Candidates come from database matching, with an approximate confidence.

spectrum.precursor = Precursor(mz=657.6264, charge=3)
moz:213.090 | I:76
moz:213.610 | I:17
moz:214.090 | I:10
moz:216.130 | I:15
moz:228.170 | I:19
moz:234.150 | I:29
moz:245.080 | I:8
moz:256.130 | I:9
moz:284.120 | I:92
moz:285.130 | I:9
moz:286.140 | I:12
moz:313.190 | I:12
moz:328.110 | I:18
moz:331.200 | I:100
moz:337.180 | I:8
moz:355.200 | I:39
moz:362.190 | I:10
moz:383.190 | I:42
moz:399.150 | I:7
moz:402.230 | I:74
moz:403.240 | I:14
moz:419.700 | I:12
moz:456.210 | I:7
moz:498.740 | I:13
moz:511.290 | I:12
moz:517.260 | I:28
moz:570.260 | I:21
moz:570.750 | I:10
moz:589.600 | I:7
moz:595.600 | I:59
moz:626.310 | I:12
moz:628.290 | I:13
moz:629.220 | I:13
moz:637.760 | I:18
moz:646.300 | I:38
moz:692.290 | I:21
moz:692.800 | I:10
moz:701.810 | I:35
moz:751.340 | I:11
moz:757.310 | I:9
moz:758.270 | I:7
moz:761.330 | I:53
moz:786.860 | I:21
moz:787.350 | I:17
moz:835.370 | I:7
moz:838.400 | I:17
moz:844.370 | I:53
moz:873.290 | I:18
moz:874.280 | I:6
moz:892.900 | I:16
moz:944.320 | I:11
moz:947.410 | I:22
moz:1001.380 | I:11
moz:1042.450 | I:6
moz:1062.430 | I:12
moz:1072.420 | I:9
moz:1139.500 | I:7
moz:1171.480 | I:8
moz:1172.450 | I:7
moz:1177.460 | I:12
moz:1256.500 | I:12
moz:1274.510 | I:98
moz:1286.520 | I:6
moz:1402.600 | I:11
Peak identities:
331.200  y3 +PSK
402.230  y4 +A
517.260  y5 +D
646.300  y6 +E
761.330  y7 +D
947.410  y8 +W
1062.430  y9 +D
1177.460  y10 +D
1274.510  y11 +P
637.760  y11^2
1402.600  y12 +K
701.810  y12^2
751.340  y13^2 +V
786.860  y14^2 +A
844.370  y15^2 +D
892.900  y16^2 +P
595.600  y16^3
284.120  b3 +ADP
399.150  b4 +D
216.130  y2-H2O
313.190  y3-H2O
628.290  y6-H2O
1256.500  y11-H2O
692.800  y12-H2O^2
835.370  y15-H2O^2
256.130  a3
228.170  internal-VK
286.140  internal-DAV
328.110  internal-DPD
383.190  internal-PDAV
456.210  internal-KPDD
629.220  internal-PDDWD
First choice: ADPDAVKPDDWDEDAPSK, probability 0.99
Elemental formula: C84H123N21O34; Calculated mass: 1969.8541 Da; Precursor error: +1.6 ppm; Bond coverage: 14 of 17; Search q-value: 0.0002; Precursor neutral mass: 1969.857 Da; Peptide ends: one end was not made by the enzyme

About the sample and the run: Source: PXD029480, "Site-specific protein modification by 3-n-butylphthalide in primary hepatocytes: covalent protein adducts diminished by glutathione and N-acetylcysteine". The sample was taken from Rattus norvegicus. Protease: trypsin. The experiment used Q Exactive HF-X as its mass spectrometer.